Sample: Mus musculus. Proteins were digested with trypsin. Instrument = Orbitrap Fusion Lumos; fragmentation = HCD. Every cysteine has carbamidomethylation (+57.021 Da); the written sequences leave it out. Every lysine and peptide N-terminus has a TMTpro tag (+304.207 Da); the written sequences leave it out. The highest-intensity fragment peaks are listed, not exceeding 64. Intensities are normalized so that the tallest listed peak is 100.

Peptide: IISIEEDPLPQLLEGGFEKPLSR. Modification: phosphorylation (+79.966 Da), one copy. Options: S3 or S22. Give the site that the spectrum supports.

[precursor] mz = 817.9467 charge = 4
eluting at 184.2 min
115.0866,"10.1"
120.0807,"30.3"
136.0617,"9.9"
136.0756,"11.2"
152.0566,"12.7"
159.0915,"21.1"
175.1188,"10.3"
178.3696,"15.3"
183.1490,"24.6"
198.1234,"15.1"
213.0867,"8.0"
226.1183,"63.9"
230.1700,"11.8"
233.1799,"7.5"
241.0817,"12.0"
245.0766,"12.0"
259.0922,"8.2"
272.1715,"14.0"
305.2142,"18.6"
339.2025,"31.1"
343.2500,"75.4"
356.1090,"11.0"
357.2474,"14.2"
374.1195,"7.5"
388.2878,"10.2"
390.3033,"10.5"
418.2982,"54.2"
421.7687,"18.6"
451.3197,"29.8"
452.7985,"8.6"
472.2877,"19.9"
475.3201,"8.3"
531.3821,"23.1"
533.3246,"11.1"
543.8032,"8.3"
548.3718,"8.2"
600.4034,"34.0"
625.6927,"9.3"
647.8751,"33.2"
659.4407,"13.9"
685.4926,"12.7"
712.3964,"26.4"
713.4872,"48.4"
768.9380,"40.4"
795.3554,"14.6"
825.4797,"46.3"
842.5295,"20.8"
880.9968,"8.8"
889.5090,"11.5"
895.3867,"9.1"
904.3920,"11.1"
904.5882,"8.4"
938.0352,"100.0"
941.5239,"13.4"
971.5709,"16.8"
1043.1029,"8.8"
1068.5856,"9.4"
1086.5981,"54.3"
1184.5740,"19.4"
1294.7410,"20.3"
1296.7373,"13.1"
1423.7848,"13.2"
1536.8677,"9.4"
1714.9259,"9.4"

What is seen for y11 2+ at 768.9380, y12 2+ at 825.4797 and y14 2+ at 938.0352 fits S3 and does not fit S22. The site is S3, that is, IIS(ph)IEEDPLPQLLEGGFEKPLSR.

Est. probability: 0.99
Peak annotations: 120.08 is imm(F); 175.12 is y1; 198.12 is int. PQ-CO; 213.09 is int. DP; 226.12 is int. PQ; 241.08 is int. EE-H2O; 245.08 is int. ED; 259.09 is int. EE; 305.21 is intact tag; 339.20 is int. LPQ; 356.11 is int. EED-H2O; 374.12 is int. EED; 390.30 is a1; 418.30 is b1; 452.80 is y5 2+; 472.29 is y4; 531.38 is b2; 600.40 is b3-H3PO4; 625.69 is y14 3+; 647.88 is y9 2+; 712.40 is y10 2+; 713.49 is b4-H3PO4; 768.94 is y11 2+; 825.48 is y12 2+; 842.53 is b5-H3PO4; 881.00 is y13-NH3 2+; 889.51 is y13 2+; 904.59 is y5; 938.04 is y14 2+; 971.57 is b6-H3PO4; 1043.10 is y16 2+; 1086.60 is b7-H3PO4; 1184.57 is b7; 1294.74 is y9; 1296.74 is b9-H3PO4; 1423.78 is y10; 1536.87 is y11